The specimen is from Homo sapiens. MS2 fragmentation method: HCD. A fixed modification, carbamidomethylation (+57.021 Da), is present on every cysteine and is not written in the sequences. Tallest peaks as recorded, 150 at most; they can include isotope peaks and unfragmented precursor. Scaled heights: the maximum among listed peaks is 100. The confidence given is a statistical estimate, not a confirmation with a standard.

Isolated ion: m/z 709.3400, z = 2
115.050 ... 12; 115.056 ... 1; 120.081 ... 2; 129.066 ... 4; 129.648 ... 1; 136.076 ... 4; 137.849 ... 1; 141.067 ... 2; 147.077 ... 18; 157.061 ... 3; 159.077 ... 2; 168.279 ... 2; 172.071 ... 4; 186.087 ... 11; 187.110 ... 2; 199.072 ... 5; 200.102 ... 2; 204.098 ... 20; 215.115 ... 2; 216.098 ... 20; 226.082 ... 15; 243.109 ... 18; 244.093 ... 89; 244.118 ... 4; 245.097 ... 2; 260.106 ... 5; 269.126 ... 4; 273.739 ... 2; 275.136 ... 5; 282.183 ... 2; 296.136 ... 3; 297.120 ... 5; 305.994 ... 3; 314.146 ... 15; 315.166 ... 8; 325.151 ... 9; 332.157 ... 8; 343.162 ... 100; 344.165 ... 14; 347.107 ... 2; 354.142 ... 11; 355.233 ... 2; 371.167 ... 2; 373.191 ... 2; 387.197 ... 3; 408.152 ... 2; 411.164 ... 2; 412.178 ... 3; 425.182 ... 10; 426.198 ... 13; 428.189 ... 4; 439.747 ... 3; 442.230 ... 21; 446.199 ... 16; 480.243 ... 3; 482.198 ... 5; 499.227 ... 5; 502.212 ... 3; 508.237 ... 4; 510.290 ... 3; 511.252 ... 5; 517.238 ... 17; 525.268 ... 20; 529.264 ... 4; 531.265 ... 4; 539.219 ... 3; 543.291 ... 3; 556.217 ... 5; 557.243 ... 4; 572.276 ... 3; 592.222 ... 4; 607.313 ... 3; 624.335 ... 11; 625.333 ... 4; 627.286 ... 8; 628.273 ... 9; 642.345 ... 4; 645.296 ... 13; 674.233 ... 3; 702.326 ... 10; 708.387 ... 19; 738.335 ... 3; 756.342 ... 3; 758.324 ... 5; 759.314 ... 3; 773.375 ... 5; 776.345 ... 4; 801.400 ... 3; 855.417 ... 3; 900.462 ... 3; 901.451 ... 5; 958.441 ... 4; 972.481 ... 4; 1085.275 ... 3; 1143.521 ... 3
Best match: NEVVSLMQANGAGGA, probability 99%
PTMs: none | Molecular formula: C57H96N18O22S | Share of listed intensity explained: 67% | Source protein: Cyclin-dependent kinase 4 inhibitor C (CDKN2C, P42773) | Protein positions: 150-164 | Organism: Homo sapiens | Observed mass: 1416.665 Da | Order taken from the database: N1-E2, G14-A15
Fragment annotation: 343.162 [b3], 244.093 [b2], 442.230 [b4], 216.098 [a2], 204.098 [y3], 243.109 [int. ANG], 147.077 [y2], 517.238 [y7], 446.199 [y6], 314.146 [int. QAN], 226.082 [b2-H2O], 344.165 [b3 M+1], 645.296 [y8], 115.050 [int. GG], 624.335 [b6-H2O], 186.087 [y3-H2O], 325.151 [b3-H2O], 628.273 [y8-NH3], 315.166 [a3], 332.157 [y5], 511.252 [b5-H2O], 901.451 [b8], 260.106 [int. MQ], 275.136 [y4], 172.071 [int. NG], 642.345 [b6], 958.441 [y11-H2O], 529.264 [b5], 972.481 [b9], 776.345 [y9], 129.066 [y2-H2O], 625.333 [b6-H2O M+1], 759.314 [y9-NH3], 373.191 [int. LMQ], 371.167 [int. QANG], 245.097 [b2 M+1], 200.102 [int. QA]